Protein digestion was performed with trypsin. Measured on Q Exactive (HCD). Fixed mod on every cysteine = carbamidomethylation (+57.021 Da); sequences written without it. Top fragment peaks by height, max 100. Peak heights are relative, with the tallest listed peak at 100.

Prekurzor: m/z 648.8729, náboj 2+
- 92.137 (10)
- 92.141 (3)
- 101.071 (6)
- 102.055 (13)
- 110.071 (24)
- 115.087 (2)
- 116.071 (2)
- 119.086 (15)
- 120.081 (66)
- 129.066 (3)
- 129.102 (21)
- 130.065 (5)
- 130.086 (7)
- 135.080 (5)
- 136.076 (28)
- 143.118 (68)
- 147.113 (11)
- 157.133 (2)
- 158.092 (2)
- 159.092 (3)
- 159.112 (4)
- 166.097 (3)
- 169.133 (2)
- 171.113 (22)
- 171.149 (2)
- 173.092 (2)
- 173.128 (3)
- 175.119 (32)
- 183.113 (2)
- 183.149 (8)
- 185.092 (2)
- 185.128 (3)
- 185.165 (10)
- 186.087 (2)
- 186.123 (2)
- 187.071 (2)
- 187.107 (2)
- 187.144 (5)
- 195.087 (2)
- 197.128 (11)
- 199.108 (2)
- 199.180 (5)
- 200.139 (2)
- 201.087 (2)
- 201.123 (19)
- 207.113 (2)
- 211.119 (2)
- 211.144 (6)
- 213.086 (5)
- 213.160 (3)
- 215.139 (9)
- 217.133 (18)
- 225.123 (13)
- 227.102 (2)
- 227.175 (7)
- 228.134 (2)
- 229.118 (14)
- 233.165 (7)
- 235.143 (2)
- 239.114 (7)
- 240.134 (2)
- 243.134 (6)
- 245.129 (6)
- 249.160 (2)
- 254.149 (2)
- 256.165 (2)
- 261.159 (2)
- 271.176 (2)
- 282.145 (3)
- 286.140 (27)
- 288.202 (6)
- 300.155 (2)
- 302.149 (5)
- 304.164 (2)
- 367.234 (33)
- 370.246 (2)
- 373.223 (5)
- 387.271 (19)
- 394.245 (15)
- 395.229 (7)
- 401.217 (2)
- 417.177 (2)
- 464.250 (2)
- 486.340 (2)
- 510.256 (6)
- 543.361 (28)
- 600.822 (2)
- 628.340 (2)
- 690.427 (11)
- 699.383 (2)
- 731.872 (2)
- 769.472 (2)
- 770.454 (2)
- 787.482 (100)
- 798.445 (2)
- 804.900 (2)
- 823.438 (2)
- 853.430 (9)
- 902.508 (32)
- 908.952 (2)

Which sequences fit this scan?
[-17.0265]-QLGIDPFGVVIR
Match confidence: very strong
Other possibilities: none

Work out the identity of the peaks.
- immonium Q, 101.071
- immonium F, 120.081
- y1-NH3, 158.092
- y1, 175.119
- a2, 197.128
- b2-H2O, 207.113
- b2, 225.123
- a3, 254.149
- internal-GVV, 256.165
- y2-NH3, 271.176
- b3, 282.145
- internal-GID, 286.140
- y2, 288.202
- internal-PFG, 302.149
- internal-FGV, 304.164
- a4, 367.234
- y3-NH3, 370.246
- y3, 387.271
- y7²⁺, 394.245
- b4, 395.229
- internal-PFGV, 401.217
- internal-DPFG, 417.177
- y4, 486.340
- b5, 510.256
- y5, 543.361
- y6, 690.427
- y7-NH3, 770.454
- y7, 787.482
- y8, 902.508

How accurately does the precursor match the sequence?
The theoretical value, m/z 648.8692, yields a relative error of +5.8 ppm.

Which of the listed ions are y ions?
y1, y2, y3, y4, y5, y6, y7 and y8.